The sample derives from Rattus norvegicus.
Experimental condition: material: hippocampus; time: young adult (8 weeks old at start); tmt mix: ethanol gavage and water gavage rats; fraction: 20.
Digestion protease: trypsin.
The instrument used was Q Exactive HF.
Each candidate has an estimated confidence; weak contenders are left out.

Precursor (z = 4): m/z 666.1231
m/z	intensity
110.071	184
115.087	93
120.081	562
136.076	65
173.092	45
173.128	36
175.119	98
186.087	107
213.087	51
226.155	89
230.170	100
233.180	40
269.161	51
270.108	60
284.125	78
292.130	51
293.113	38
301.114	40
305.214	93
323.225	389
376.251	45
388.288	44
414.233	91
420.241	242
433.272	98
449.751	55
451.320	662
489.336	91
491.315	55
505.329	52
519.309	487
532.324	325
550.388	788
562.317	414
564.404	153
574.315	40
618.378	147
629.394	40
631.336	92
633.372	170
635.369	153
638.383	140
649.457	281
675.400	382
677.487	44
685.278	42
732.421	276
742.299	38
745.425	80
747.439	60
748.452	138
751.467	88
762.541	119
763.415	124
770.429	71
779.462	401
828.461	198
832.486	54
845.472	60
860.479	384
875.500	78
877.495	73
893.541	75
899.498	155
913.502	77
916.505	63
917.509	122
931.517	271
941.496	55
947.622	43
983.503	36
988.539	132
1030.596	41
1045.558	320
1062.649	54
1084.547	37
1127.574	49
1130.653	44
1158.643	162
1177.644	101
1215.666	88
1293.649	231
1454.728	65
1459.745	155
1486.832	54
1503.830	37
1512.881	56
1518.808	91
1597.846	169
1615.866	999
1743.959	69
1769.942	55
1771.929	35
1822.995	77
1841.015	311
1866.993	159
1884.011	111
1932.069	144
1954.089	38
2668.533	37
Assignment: [TMTpro]-QELGQAGGLGPDATDGQLVVK[TMTpro] (near certain)
Error: +0.1 ppm
Explained intensity: 36%
Backbone bonds with an ion: 16 of 20
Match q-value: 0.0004
Source protein: Retinol dehydrogenase 14 (Rdh14, A6HAN7)
Protein positions: 90-110
Taxon: Rattus norvegicus
Observed mass: 2660.463 Da
Residues the ladder does not order: P11-T14, G16-Q17
Annotated peaks:
186.087 → AGG internal
270.108 → GPD internal
284.125 → PDA internal
301.114 → DGQ internal
305.214 → tag ion
433.272 → b1
451.320 → y1
550.388 → y2
562.317 → b2
649.457 → y3
675.400 → b3
732.421 → b4
762.541 → y4
828.461 → y14-H2O 2+
832.486 → a5
860.479 → b5
913.502 → b6-H2O
931.517 → b6
947.622 → y6
988.539 → b7
1045.558 → b8
1062.649 → y7
1130.653 → a9
1158.643 → b9
1215.666 → b10
1503.830 → y12